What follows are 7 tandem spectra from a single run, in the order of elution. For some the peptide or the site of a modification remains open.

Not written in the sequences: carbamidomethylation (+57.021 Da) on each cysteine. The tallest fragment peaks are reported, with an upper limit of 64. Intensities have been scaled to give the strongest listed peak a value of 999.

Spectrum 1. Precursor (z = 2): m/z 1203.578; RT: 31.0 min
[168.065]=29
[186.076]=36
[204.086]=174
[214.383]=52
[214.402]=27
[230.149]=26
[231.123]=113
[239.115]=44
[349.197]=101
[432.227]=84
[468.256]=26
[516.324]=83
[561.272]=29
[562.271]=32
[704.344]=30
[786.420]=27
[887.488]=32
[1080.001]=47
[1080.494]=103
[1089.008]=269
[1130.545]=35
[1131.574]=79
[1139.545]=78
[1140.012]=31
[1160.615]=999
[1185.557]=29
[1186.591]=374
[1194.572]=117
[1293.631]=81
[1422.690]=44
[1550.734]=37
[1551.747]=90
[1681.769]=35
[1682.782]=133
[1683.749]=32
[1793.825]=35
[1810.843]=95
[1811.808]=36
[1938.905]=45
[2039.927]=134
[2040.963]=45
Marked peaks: {"y(17)++": 1089.01, "y(16)": 2039.93, "y(13)": 1682.78, "precursor-H2O++": 1194.57, "y(17)-NH3++": 1080.49, "b(3)-H2O": 349.20, "y(14)": 1810.84, "y(12)": 1551.75, "y(4)": 516.32, "y(9)": 1131.57, "y(17)-H2O++": 1080.00, "y(15)": 1938.91, "y(11)": 1422.69, "y(14)-NH3": 1793.83, "b(18)++": 1130.55, "y(7)": 887.49, "b(4)": 468.26, "b(2)": 230.15}
Leading candidate: TKHTQQMEQYN(+0.98)EELENVRK, 0.50; alternatively TKHTQQMEQ(+0.98)YNEELENVRK, 0.45

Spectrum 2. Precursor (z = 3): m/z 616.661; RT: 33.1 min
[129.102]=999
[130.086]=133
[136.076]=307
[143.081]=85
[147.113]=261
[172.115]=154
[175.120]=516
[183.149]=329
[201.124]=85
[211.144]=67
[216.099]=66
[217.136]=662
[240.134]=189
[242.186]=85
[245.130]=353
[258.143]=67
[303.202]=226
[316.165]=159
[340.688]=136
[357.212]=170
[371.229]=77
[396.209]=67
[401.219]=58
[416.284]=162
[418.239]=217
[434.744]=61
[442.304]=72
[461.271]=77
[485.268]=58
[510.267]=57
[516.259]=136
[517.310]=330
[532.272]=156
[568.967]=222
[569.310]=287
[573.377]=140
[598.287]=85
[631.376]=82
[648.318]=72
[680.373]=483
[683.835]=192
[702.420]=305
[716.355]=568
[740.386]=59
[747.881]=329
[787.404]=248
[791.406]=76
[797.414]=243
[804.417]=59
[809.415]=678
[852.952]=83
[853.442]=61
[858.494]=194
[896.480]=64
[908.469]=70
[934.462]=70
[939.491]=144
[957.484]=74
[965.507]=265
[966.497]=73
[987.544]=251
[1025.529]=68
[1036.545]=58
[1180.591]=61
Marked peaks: {"y(6)": 809.42, "y(1)": 175.12, "y(5)": 680.37, "y(4)": 517.31, "y(14)++": 747.88, "imm Y": 136.08, "y(8)": 965.51, "y(16)+++": 568.97, "y(3)": 418.24, "y(13)++": 683.84, "b(3)": 240.13, "b(11)": 939.49, "y(5)++": 340.69, "b(2)": 143.08, "y(16)++": 852.95, "y(6)-H2O": 791.41, "y(12)++": 648.32, "y(6)-H2O++": 396.21, "int GSA": 216.10, "y(11)": 1180.59, "y(15)++": 804.42, "y(3)-NH3": 401.22, "y(9)": 1036.55, "y(9)-NH3++": 510.27}
Leading candidate: AAPLKAN(+0.98)GSAGVEYVKDR isolated at M+1, 0.90
Formula: C80H131N23O27
Calculated monoisotopic mass: 1845.9585 Da
Species: Dreissena polymorpha

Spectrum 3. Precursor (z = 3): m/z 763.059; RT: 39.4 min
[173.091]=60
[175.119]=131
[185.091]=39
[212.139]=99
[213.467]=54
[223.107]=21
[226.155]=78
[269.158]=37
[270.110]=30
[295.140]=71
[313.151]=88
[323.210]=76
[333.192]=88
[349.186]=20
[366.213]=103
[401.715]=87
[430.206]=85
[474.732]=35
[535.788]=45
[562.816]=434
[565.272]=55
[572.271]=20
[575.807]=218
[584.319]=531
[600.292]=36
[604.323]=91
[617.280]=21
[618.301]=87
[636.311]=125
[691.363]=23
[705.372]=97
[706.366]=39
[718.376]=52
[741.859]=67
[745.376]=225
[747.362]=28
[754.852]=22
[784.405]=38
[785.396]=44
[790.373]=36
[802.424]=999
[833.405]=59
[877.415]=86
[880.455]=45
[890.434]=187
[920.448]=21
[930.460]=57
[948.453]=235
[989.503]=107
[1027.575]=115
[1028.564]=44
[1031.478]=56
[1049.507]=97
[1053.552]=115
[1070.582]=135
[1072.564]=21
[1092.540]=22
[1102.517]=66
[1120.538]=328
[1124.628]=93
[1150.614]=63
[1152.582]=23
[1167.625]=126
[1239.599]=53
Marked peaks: {"y(8)": 802.42, "y(11)++": 584.32, "b(12)": 1120.54, "y(11)-NH3++": 575.81, "y(10)": 1070.58, "y(1)": 175.12, "y(11)": 1167.63, "y(10)-NH3": 1053.55, "int PPK(+43.01)": 366.21, "b(11)": 1049.51, "y(7)": 705.37, "y(6)": 604.32, "int PSQ": 313.15, "int PSQPAH": 618.30, "y(8)++": 401.72, "b(9)": 877.42, "b(9)-H2O++": 430.21, "int PSQ-H2O": 295.14, "b(12)-H2O": 1102.52, "y(11)-NH3": 1150.61, "b(2)": 173.09, "b(11)-H2O": 1031.48, "int PAHSTA": 565.27, "y(10)++": 535.79, "y(8)-NH3": 785.40, "int PS": 185.09, "y(8)-H2O": 784.41, "int PK(+43.01)": 269.16, "b(8)": 790.37, "b(13)-H2O++": 600.29, "a(12)": 1092.54}
Leading candidate: TAPSQPAHSTAAPPK(+43.01)PTGMGAIR, 0.40

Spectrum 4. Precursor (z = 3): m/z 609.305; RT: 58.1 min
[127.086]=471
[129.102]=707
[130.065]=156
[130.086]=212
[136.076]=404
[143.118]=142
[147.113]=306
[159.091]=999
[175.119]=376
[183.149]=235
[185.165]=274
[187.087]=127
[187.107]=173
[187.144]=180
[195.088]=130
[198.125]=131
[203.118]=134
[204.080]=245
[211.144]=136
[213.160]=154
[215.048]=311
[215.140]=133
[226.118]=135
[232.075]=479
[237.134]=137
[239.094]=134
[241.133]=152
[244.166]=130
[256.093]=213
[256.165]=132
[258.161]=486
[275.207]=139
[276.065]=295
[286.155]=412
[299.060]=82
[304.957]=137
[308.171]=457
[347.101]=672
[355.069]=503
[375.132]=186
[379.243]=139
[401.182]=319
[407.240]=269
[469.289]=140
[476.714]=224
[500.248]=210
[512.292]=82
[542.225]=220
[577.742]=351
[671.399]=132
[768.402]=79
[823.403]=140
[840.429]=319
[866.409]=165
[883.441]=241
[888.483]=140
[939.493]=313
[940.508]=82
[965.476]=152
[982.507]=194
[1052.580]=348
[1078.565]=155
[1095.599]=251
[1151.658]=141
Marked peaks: {"imm W": 159.09, "y(1)-H2O": 129.10, "b(3)": 347.10, "b(2)": 232.08, "int DVW": 401.18, "y(1)": 147.11, "y(9)": 1095.60, "a(2)": 204.08, "y(7)": 883.44, "y(1)-NH3": 130.09, "int DVWV": 500.25, "y(8)": 982.51, "int CDV": 375.13, "y(7)-NH3": 866.41, "y(9)-NH3": 1078.57, "y(8)-NH3": 965.48, "y(4)": 512.29, "y(6)": 768.40}
Leading candidate: ACDVWVLVDQQGHK(+43.01)K, 0.60

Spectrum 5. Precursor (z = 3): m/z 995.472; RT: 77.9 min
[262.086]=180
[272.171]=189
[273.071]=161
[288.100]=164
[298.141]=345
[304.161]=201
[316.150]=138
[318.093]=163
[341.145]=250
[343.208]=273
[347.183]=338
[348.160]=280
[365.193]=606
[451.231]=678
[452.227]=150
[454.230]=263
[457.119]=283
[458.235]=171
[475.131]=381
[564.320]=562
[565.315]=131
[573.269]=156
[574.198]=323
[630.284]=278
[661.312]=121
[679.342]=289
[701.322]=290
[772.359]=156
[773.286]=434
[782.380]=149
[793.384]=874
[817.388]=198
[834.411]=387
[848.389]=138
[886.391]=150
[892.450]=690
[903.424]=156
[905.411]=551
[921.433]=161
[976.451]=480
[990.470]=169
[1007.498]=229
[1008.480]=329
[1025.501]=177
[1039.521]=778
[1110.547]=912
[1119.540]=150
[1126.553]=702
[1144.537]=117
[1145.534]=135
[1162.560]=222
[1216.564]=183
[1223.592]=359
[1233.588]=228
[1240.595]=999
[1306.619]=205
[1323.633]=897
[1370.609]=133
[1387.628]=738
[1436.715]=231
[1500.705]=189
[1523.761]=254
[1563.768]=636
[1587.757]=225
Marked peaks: {"y(10)-NH3++": 630.28, "b(11)": 1233.59, "b(10)": 1162.56, "y(2)": 304.16, "y(13)-H2O++": 817.39, "b(11)-NH3": 1216.56, "b(8)-NH3": 903.42, "b(10)-NH3": 1145.53, "b(10)-H2O": 1144.54}
Leading candidate: LEGSLEQYELAVSKCEAQMERIN(+0.98)ER isolated at M+1, 0.25; alternatively LEGSLEQYELAVSKCEAQMERINER isolated at M+2, 0.10

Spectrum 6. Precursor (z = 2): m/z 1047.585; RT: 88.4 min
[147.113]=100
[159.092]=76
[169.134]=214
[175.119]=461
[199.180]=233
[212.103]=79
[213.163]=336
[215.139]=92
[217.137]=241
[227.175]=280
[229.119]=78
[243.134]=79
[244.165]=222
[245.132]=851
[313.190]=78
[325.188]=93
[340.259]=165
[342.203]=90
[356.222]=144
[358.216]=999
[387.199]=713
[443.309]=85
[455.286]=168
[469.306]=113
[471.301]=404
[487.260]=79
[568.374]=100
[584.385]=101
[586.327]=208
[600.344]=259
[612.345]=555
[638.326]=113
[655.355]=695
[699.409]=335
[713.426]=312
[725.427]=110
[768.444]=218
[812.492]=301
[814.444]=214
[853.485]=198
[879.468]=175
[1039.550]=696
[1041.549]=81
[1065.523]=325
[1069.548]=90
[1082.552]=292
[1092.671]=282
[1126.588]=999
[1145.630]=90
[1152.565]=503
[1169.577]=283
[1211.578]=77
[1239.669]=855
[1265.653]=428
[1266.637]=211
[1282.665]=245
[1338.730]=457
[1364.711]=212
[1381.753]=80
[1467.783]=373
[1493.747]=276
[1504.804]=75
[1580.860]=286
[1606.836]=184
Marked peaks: {"b(3)": 358.22, "b(2)": 245.13, "y(3)": 387.20, "y(5)": 655.36, "y(10)-NH3": 1152.57, "y(1)": 175.12, "y(11)-NH3": 1265.65, "b(4)": 471.30, "y(9)-NH3": 1065.52, "b(6)": 713.43, "b(7)": 812.49, "y(9)": 1082.55, "y(10)": 1169.58, "int LL": 227.18, "y(13)-NH3": 1493.75, "y(11)": 1282.67, "a(2)": 217.14, "int LL-CO": 199.18, "y(6)": 768.44, "y(12)-NH3": 1364.71, "y(14)-NH3": 1606.84, "y(7)-NH3": 879.47, "int LLEV": 455.29, "int LLL": 340.26, "y(5)-NH3": 638.33, "b(5)": 584.39, "int LE-CO": 215.14, "int LEV": 342.20, "a(4)": 443.31, "y(12)": 1381.75, "int LE": 243.13, "int EV": 229.12}
Leading candidate: LMLLLEVISGEQLPK(+43.01)PDR, 0.85
Formula: C93H160N24O28S
Calculated monoisotopic mass: 2093.1555 Da
Species: Dreissena polymorpha

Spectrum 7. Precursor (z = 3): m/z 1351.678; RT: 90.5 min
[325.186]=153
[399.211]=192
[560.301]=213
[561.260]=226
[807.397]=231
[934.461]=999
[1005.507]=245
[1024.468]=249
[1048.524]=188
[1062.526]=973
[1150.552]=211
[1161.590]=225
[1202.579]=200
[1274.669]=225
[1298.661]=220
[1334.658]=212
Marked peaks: {"y(8)": 934.46, "y(10)": 1062.53, "y(9)": 1005.51, "y(5)": 561.26, "y(11)": 1161.59, "y(12)": 1274.67, "b(10)": 1150.55, "int PIN": 325.19}
Leading candidate: AEDLPINSYFGGSLLTADVNADGIDDLLVGAPLYSPDSR isolated at M+2, 0.55

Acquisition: This one is from Dreissena polymorpha. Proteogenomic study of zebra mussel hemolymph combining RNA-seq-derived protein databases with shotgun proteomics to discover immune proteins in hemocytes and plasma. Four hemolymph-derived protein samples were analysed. Enzyme used for proteolysis: trypsin. The peptides were measured on Q Exactive.